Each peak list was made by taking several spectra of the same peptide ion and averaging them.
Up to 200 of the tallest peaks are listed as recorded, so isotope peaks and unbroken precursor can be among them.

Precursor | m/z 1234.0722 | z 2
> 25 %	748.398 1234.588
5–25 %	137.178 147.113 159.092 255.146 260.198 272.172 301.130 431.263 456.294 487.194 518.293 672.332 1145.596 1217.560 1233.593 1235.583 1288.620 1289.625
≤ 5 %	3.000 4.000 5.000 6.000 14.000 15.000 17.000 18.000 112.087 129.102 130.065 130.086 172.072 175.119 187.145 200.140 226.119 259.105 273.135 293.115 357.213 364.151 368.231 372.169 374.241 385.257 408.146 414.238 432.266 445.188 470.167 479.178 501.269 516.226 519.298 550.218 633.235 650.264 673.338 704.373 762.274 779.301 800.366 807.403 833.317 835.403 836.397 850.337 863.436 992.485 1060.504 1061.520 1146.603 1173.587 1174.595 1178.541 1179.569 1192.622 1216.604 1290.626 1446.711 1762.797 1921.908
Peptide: LTDADRYPQLN[+0.9840]GEGSGSWSGN[+0.9840]LK
Reliability: 0.90
Formula: C105H159N29O40
Matched intensity: 27%
Order not shown by the fragments: L1-D5, P8-Q9, G12-S17, W18-N21
Peak annotations: imm R-NH3 (112.09), y1-H2O (129.10), y1-NH3 (130.09), y1 (147.11), imm W (159.09), a2 (187.15), y2 (260.20), y3-H2O (357.21), y4-H2O (414.24), y5-H2O (501.27), b5 (516.23), b6 (672.33), b6 isotope (673.34), a7 (807.40), b7 (835.40), b7 isotope (836.40), b9 (1060.50), b9 isotope (1061.52), a10 (1145.60), a10 isotope (1146.60), b10 (1173.59), b10 isotope (1174.60), b11 (1288.62), b11 isotope (1289.63), b11 2nd isotope (1290.63), b17 (1762.80)

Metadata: Sample: Escherichia coli. Fragmented using HCD.